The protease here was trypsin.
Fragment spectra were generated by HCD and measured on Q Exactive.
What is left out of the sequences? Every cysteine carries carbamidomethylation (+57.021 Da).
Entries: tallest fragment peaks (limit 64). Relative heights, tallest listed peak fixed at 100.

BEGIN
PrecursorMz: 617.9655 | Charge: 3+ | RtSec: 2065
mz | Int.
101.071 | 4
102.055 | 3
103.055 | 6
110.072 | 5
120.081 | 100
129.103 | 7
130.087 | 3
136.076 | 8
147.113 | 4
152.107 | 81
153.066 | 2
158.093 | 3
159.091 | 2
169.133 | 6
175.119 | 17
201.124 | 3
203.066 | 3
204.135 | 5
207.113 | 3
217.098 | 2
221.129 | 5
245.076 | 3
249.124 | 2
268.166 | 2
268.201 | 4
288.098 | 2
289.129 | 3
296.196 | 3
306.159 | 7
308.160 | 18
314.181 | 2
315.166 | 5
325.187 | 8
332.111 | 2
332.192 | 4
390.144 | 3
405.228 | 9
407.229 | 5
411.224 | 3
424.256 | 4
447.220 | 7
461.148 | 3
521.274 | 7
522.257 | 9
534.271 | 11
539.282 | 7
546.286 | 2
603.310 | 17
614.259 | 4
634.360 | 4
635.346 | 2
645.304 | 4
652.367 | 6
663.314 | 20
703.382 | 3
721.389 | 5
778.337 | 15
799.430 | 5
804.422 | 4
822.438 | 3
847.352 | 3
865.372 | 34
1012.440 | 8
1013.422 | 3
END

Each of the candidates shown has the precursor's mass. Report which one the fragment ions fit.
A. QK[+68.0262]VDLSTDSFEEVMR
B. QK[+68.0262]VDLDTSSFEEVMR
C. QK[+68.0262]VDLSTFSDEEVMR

Answer: C, QK[+68.0262]VDLSTFSDEEVMR. Looking at matched b and y ions, we get 10 for A, 9 for B and 12 for C.

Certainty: 99%
Assignments: 101.071 is a1, 102.055 is immonium E, 120.081 is immonium F, 158.093 is y1-17, 175.119 is y1, 201.124 is int LS, 203.066 is int SD, 221.129 is int TF-28, 245.076 is int DE, 249.124 is int TF, 268.201 is int K[+68.0262]V-28, 296.196 is int K[+68.0262]V, 306.159 is y2, 308.160 is b2-17, 325.187 is b2, 332.111 is int SDE, 405.228 is y3, 407.229 is b3-17, 411.224 is int K[+68.0262]VD, 424.256 is b3, 461.148 is int SDEE, 521.274 is b4-18, 522.257 is b4-17, 534.271 is y4, 539.282 is b4, 634.360 is b5-18, 645.304 is y5-18, 652.367 is b5, 663.314 is y5, 721.389 is b6-18, 778.337 is y6, 822.438 is b7-18, 865.372 is y7, 1012.440 is y8